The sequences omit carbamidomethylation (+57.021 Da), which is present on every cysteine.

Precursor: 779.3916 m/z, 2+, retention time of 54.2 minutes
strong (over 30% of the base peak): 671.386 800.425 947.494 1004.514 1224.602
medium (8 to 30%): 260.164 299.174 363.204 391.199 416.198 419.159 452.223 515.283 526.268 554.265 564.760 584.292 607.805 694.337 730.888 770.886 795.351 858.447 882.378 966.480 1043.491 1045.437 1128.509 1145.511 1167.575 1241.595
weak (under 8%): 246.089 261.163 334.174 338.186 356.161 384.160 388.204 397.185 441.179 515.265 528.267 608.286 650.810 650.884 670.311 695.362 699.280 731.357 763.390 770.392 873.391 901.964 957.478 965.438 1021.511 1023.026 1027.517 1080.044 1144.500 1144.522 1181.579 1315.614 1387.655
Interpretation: GIYGYGFERPSAIQ
Posterior probability: 99%
Bonds covered: 9 of 13
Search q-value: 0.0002
Measured neutral mass: 1556.769 Da
Specificity: one end was not made by the enzyme
Explained peaks: 260.164 = y2 | 334.174 = b3 | 363.204 = a4 | 391.199 = b4 | 441.179 = YGYG internal | 515.283 = y5 | 526.268 = a5 | 554.265 = b5 | 584.292 = y10 2+ | 671.386 = y6 | 694.337 = y12 2+ | 770.392 = precursor-H2O 2+ | 770.886 = precursor-NH3 2+ | 800.425 = y7 | 947.494 = y8 | 1004.514 = y9 | 1043.491 = b9 | 1167.575 = y10 | 1224.602 = y11 | 1387.655 = y12

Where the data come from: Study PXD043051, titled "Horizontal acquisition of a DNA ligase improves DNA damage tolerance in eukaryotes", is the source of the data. The sample was obtained from Adineta vaga. Sample conditions: material: whole animal soluble protein extract. Proteolytic enzyme: trypsin. The experiment used timsTOF Pro as its mass spectrometer.